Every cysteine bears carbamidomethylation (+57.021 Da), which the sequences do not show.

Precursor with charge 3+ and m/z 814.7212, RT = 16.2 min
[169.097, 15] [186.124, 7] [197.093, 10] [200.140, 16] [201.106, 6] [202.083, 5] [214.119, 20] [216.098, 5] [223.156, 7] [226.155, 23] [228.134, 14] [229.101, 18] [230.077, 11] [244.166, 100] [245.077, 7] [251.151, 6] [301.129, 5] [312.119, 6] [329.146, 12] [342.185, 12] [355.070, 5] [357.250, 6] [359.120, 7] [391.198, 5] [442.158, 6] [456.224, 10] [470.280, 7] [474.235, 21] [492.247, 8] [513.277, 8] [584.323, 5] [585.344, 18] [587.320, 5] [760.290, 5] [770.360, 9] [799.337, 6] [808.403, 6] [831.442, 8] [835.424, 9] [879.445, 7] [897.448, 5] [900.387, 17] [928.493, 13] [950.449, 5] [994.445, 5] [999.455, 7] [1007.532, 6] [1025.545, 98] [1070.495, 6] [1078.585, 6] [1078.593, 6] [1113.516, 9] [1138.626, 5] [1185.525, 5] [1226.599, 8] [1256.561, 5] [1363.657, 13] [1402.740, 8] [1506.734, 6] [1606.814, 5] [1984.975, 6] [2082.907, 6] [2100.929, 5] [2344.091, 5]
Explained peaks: 244.17 y2 +PK | 357.25 y3 +I | 585.34 y5 +PM | 1078.59 y9 | 1606.81 y13 | 1984.98 y16 +TNY | 214.12 b2 +VN | 329.15 b3 +D | 226.16 y2-H2O | 470.28 y4-H2O | 197.09 b2-NH3 | 312.12 b3-NH3 | 799.34 b13-H2O++ | 186.12 a2 | 342.19 internal-PMI | 359.12 internal-NDE
Peptide matches:
  VNDETNYHLYDHNNKPMIPK (confidence 0.90)
Mods: none
Elemental formula: C107H160N30O34S
Calculated mass: 2441.1434 Da
Intensity explained: 34%
Cleavages seen: 8 of 19
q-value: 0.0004
Protein: Mediator of RNA polymerase II transcription subunit 4, putative (PF3D7_1465200, Q8IKI6)
Location: 264-283
Protein's organism: Plasmodium falciparum
Measured neutral mass: 2441.142 Da

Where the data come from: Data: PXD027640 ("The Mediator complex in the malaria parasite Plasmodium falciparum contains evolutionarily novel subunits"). Biological source: Plasmodium falciparum 3D7. Sample conditions: strain: 3D7; genotype: PfMed31 HA-tagged; treatment: bait: PfMed31-HA. The digesting enzyme was trypsin. Measurements were performed with Q Exactive as the instrument.